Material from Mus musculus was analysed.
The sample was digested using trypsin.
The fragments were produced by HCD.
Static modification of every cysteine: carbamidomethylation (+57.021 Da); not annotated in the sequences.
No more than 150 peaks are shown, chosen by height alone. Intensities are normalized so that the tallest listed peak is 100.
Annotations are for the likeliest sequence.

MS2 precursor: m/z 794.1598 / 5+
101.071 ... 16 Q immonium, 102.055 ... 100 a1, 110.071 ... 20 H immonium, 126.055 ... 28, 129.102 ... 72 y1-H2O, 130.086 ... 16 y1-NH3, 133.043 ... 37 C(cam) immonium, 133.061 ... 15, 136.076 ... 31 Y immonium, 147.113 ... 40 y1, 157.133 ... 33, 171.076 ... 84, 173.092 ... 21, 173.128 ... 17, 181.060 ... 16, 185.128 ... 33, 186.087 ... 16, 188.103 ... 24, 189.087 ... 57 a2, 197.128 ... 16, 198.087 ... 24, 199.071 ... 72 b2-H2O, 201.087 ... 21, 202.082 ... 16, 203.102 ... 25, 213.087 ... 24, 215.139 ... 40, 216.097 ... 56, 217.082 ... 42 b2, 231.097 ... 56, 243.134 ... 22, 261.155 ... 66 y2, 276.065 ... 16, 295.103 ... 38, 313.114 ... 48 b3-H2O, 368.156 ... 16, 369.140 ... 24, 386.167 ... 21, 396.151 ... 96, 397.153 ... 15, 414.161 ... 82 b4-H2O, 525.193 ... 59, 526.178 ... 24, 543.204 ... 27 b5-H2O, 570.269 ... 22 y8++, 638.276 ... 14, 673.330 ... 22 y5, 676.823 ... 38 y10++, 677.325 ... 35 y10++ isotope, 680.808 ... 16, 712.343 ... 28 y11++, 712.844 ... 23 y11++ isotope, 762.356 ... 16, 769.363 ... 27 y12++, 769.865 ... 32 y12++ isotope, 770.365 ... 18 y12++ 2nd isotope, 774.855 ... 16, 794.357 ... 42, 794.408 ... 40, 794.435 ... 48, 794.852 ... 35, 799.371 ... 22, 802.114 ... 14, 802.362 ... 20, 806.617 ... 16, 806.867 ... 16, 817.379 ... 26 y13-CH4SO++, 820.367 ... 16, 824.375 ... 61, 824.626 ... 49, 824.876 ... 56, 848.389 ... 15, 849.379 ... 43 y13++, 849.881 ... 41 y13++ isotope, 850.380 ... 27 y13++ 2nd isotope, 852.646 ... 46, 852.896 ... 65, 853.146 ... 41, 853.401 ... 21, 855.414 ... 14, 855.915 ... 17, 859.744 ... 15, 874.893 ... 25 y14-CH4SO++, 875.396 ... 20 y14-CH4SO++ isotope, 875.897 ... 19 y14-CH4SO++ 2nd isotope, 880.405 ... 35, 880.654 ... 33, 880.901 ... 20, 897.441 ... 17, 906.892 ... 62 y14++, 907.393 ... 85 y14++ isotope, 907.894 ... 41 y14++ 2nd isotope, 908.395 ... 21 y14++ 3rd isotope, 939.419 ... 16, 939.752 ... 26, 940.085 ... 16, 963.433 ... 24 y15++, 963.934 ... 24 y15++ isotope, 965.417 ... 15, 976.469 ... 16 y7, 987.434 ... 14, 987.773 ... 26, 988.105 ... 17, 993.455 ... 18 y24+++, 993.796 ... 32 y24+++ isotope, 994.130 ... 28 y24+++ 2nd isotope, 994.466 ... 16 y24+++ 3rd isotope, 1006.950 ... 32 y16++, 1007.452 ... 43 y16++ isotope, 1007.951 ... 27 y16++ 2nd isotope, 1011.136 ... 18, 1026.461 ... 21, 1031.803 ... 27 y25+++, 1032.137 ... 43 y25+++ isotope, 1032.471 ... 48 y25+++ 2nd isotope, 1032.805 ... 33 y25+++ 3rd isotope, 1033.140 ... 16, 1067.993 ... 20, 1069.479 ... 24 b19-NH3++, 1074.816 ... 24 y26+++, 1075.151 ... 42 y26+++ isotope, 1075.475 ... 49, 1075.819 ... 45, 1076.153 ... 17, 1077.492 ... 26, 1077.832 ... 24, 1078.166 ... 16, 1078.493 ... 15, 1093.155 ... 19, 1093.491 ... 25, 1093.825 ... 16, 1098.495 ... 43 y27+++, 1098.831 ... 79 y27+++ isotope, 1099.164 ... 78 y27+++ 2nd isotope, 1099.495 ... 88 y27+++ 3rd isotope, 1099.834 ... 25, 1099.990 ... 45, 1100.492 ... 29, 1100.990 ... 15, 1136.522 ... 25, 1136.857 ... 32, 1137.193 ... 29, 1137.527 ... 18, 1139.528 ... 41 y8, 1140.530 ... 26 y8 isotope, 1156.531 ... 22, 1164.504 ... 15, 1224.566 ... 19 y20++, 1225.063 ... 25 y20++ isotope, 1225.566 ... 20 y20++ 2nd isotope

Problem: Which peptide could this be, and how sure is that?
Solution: ESNTELAEDCEIKHLGQSLDCNANVYM(ox)RPWENK
Confidence in the match: 99%

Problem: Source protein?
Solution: Kininogen-1 (Kng1, O08677), residues 330 to 362.

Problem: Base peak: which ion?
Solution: That peak, m/z 102.055, is a1: the first residue (E), charge 1+, minus CO.

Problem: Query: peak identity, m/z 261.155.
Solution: m/z: 261.155 | Ion: y2 | Description: the last 2 residues (NK), charge 1+

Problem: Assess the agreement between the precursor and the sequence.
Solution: m/z calculated: 794.1596. Resulting error: +0.2 ppm.